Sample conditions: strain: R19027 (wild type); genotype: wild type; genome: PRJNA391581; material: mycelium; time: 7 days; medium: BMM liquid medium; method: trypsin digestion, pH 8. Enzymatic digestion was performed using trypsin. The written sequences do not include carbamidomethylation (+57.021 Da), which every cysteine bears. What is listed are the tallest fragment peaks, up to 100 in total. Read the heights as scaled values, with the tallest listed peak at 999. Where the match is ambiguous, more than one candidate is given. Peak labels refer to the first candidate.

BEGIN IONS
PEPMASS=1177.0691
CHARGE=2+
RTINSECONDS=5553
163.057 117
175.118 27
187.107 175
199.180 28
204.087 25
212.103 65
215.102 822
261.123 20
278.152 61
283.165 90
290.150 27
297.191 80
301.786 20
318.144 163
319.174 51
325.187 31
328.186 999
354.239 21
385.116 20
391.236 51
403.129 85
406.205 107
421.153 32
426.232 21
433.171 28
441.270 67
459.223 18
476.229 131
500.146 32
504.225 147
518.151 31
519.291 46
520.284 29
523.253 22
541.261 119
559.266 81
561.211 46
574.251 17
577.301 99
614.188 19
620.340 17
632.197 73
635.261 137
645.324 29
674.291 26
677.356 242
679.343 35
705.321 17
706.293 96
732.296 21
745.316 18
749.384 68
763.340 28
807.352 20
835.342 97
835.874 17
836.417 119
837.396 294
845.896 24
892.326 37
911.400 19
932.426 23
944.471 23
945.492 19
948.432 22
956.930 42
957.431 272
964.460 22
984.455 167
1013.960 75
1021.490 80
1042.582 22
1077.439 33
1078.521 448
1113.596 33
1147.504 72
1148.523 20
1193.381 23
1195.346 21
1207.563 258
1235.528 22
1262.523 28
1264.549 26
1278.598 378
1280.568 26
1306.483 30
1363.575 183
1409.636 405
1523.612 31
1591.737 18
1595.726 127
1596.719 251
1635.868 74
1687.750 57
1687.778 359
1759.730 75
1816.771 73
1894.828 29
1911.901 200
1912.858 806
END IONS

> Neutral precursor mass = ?
The neutral mass is 2352.124 Da, from (m/z − 1.00728) × 2.

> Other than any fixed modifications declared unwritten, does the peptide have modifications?
No.

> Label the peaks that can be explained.
278.152 -> y2 | 391.236 -> y3 | 520.284 -> y4 | 577.301 -> y5 | 749.384 -> y7 | 836.417 -> y8 | 1021.490 -> y10 | 1078.521 -> y11 | 1207.563 -> y12 | 1278.598 -> y13 | 1409.636 -> y14 | 705.321 -> y14 2+ | 1595.726 -> y15 | 1912.858 -> y18 | 956.930 -> y18 2+ | 215.102 -> b2 | 328.186 -> b3 | 441.270 -> b4 | 261.123 -> y2-NH3 | 1894.828 -> y18-H2O | 187.107 -> a2 | 318.144 -> internal PGY | 504.225 -> internal PGYW | 635.261 -> internal PGYWM

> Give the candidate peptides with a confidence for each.
DVLLPGYWMAEGGQSATGELMK
Conf.: 99%
Runners-up: none

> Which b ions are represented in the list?
b2, b3 and b4.

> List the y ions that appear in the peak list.
y2, y3, y4, y5, y7, y8, y10, y11, y12, y13, y14, y15 and y18.

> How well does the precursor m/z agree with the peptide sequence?
A theoretical m/z of 1177.0638 puts the error at +4.5 ppm.

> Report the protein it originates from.
Ribitol kinase (SMACR_02408, A0A8S8ZFG8), residues 340 to 361.